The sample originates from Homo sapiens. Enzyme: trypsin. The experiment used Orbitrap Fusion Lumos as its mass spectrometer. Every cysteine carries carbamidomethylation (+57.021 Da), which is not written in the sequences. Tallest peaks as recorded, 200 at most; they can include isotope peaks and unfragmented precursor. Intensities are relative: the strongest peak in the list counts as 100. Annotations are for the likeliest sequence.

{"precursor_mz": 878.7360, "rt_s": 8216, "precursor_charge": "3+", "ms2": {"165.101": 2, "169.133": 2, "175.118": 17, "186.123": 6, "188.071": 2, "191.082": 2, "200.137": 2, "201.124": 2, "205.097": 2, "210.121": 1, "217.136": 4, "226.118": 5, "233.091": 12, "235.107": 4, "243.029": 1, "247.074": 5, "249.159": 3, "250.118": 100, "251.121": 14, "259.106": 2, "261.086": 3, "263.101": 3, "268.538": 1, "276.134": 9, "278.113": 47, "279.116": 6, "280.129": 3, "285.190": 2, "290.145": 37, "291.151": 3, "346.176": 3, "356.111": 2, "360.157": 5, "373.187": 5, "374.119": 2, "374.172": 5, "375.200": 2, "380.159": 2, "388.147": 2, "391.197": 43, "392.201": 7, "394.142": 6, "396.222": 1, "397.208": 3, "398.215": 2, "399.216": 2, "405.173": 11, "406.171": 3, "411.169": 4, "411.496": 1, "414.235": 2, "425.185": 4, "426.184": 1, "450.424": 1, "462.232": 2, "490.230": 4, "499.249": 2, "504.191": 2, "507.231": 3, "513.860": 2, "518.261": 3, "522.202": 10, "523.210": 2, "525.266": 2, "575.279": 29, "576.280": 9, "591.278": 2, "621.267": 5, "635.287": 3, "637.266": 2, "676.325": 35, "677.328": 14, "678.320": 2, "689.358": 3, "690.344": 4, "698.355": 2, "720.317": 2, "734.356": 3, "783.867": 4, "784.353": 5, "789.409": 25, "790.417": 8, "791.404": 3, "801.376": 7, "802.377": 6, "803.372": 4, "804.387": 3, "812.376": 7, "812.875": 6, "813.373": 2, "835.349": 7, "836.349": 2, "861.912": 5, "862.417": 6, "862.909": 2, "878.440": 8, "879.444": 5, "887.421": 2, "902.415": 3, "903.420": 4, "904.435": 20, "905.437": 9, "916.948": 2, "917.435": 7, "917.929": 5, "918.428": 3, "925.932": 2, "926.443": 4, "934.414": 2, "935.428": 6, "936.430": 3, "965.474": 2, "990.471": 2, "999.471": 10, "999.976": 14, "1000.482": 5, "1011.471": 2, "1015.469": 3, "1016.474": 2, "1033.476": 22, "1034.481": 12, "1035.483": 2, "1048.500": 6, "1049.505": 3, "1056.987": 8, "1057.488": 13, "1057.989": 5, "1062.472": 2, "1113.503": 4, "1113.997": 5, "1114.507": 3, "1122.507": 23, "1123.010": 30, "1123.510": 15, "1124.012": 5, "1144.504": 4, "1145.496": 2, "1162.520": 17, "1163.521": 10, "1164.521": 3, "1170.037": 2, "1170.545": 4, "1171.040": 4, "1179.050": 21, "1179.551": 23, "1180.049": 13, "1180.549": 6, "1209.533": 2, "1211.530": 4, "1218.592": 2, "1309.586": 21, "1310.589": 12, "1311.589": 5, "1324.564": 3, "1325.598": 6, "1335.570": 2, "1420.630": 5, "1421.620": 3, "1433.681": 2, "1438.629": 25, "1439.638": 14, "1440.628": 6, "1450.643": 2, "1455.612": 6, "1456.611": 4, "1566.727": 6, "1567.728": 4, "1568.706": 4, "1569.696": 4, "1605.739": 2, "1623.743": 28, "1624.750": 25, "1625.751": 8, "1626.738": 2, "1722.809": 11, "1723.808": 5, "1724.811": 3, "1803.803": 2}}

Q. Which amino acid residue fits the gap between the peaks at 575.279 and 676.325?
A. Here the gap is 101.046, a match for threonine (T) with its residue mass of 101.048.

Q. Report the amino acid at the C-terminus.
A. R = arginine.

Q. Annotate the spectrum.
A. a_2 = 250.118 | b_2 = 278.113 | b_3 = 391.197 | y_2 = 290.145 | y_6 = 676.325 | y_19²⁺ isotope = 1123.010 | y_5 = 575.279 | y_14 = 1623.743 | y_14 isotope = 1624.750 | y_12 = 1438.629 | y_7 = 789.409 | y_20²⁺ isotope = 1179.551 | y_19²⁺ = 1122.507 | y_9 = 1033.476 | y_11 = 1309.586 | y_20²⁺ = 1179.050 | y_8 = 904.435 | y_1 = 175.118 | y_10 = 1162.520 | y_19²⁺ 2nd isotope = 1123.510 | y_12 isotope = 1439.638 | y_17²⁺ isotope = 999.976 | a_2 isotope = 251.121 | y_6 isotope = 677.328 | y_20²⁺ 2nd isotope = 1180.049 | y_18²⁺ isotope = 1057.488 | y_9 isotope = 1034.481 | y_11 isotope = 1310.589 | y_15 = 1722.809 | y_3 = 405.173 | int. MDFQ = 522.202 | y_10 isotope = 1163.521 | y_17²⁺ = 999.471 | y_5 isotope = 576.280 | y_8 isotope = 905.437 | int. FQ = 276.134 | y_14 2nd isotope = 1625.751 | y_7 isotope = 790.417 | y_18²⁺ = 1056.987 | y_14²⁺ = 812.376 | y_16-NH3²⁺ = 917.435 | b_3 isotope = 392.201 | y_13 = 1566.727 | int. GK = 186.123 | y_14²⁺ isotope = 812.875 | b_2 isotope = 279.116 | y_15²⁺ isotope = 862.417 | int. MDF = 394.142 | y_20²⁺ 3rd isotope = 1180.549 | int. MD = 247.074 | y_16-NH3²⁺ isotope = 917.929 | y_12-H2O = 1420.630 | y_18²⁺ 2nd isotope = 1057.989 | y_19²⁺ 3rd isotope = 1124.012 | int. IMD = 360.157 | y_17²⁺ 2nd isotope = 1000.482 | b_3-H2O = 373.187 | y_15²⁺ = 861.912 | y_15 isotope = 1723.808 | b_3-NH3 = 374.172 | y_19-H2O²⁺ isotope = 1113.997 | y_11 2nd isotope = 1311.589 | y_10-H2O = 1144.504 | y_20-NH3²⁺ = 1170.545 | int. DFQV = 490.230 | y_19-H2O²⁺ = 1113.503 | y_13²⁺ = 783.867 | y_13 isotope = 1567.728 | int. DF-CO = 235.107 | y_20-NH3²⁺ isotope = 1171.040 | y_9-H2O = 1015.469 | y_15 2nd isotope = 1724.811 | y_16-NH3²⁺ 2nd isotope = 918.428 | y_2 isotope = 291.151 | int. DF = 263.101 | y_4 = 518.261 | y_19-H2O²⁺ 2nd isotope = 1114.507 | b_2-NH3 = 261.086 | y_10 2nd isotope = 1164.521 | y_20-H2O²⁺ = 1170.037 | y_9 2nd isotope = 1035.483 | y_3-NH3 = 388.147 | b_5 = 637.266 | int. EED = 374.119 | y_17-H2O²⁺ = 990.471 | y_16²⁺ = 925.932 | y_14-H2O = 1605.739 | y_14²⁺ 2nd isotope = 813.373 | int. VGK = 285.190 | y_9-H2O isotope = 1016.474 | int. MDFQ isotope = 523.210 | int. VGKE = 414.235 | int. FQV = 375.200 | int. GKEF = 462.232 | int. EED-H2O = 356.111

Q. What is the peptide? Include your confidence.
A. NYIMDFQVGKEFEEDLTGIDDR (firm)

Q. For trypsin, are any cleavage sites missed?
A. Cleavage did not occur after K10; the total is 1.

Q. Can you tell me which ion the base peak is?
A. m/z 250.118 = a_2; the first 2 residues (NY), charge 1+, minus CO.

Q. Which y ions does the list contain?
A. y1, y2, y3, y4, y5, y6, y7, y8, y9, y10, y11, y12, y13, y14, y15, y16, y17, y18, y19 and y20.